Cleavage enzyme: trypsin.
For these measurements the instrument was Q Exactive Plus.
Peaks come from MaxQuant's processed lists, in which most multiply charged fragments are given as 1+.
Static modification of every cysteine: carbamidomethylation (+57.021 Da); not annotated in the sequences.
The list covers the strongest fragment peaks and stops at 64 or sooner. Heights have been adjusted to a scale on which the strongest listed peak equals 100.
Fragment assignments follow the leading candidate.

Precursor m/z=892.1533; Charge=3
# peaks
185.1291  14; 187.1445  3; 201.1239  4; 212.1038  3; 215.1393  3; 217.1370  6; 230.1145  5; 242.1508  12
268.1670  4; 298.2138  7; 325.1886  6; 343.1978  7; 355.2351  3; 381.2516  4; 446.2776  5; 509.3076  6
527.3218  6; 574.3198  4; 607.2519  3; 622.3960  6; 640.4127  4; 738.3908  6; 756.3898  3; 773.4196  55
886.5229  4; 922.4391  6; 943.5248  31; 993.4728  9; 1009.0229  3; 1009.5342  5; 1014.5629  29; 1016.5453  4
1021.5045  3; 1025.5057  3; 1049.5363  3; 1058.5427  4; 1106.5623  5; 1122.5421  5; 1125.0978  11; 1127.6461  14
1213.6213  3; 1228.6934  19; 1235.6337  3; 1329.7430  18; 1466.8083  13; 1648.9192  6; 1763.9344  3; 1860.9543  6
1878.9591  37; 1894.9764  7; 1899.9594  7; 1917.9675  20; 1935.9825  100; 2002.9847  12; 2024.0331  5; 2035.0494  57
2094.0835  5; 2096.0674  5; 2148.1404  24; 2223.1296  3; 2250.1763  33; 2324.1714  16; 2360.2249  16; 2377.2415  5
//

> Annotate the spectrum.
185.1291 b(2); 187.1445 internal TL-CO; 201.1239 internal SI; 212.1038 internal GPG; 215.1393 internal TL; 230.1145 internal QT; 242.1508 internal LQ; 268.1670 internal GLP; 298.2138 b(3); 325.1886 internal LQT-H2O; 343.1978 internal LQT; 355.2351 internal ILQ; 446.2776 y(4); 509.3076 b(5)-H2O; 527.3218 b(5); 622.3960 b(6)-H2O; 756.3898 y(7)-NH3; 773.4196 y(7); 943.5248 y(9); 1009.0229 y(20)-H2O++; 1014.5629 y(10); 1125.0978 y(22)++; 1127.6461 y(11); 1228.6934 y(12); 1329.7430 y(13); 1466.8083 y(14); 1860.9543 y(18)-H2O; 1878.9591 y(18); 1917.9675 y(19)-H2O; 1935.9825 y(19); 2035.0494 y(20); 2148.1404 y(21); 2360.2249 y(23)-NH3; 2377.2415 y(23)

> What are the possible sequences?
AILQTLVGPGEEHTTLAGLPTEASIR
Chance of being right: 0.99
Also possible: n/a

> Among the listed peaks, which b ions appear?
b2, b3 and b5.

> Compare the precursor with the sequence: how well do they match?
Error in ppm: +1.6 (calculated m/z 892.1519).

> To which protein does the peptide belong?
UbiD family decarboxylase (DP202_04770, A0A330GEP6), residues 315 to 340 (not unique: other genes encoding it, 10).